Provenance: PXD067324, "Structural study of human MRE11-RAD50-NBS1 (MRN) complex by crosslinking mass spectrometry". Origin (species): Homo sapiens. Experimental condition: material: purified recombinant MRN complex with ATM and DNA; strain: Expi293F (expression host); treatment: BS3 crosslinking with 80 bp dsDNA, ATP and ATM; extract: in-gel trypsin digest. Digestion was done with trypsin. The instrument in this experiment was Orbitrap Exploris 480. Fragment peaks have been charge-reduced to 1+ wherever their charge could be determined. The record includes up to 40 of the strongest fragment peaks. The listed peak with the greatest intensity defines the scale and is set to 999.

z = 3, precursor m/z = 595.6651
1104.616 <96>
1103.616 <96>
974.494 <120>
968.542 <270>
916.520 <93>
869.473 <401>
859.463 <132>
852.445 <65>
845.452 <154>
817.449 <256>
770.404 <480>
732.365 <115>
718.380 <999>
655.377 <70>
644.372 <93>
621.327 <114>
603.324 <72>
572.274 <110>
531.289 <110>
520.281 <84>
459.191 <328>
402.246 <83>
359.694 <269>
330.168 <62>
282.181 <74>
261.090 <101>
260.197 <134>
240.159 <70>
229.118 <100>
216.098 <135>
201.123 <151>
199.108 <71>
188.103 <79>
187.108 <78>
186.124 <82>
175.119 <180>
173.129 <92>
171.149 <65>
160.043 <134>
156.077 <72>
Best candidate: LK[Carbamidomethyl]NLEDVVVPTMEIK (tentative, 55%); or [Carbamidomethyl]-LKNLEDVVVPTMEIK (speculative, 15%); or something unlisted (speculative, 30%)
Localization is not certain.
Observed mass: 1783.973 Da
Peak annotations for the leading candidate:
1104.616 <96> ?
1103.616 <96> ?
974.494 <120> ?
968.542 <270> b8
916.520 <93> y8
869.473 <401> b7
859.463 <132> ?
852.445 <65> b7-NH3
845.452 <154> ?
817.449 <256> y7
770.404 <480> b6
732.365 <115> ?
718.380 <999> y6
655.377 <70> b5
644.372 <93> ?
621.327 <114> y5
603.324 <72> ?
572.274 <110> internal-PTMEI
531.289 <110> ?
520.281 <84> y4
459.191 <328> internal-PTME
402.246 <83> ?
359.694 <269> y6++
330.168 <62> ?
282.181 <74> b2-NH3
261.090 <101> internal-ME
260.197 <134> y2
240.159 <70> ?
229.118 <100> ?
216.098 <135> ?
201.123 <151> ?
199.108 <71> internal-PT
188.103 <79> ?
187.108 <78> ?
186.124 <82> ?
175.119 <180> ?
173.129 <92> ?
171.149 <65> ?
160.043 <134> ?
156.077 <72> ?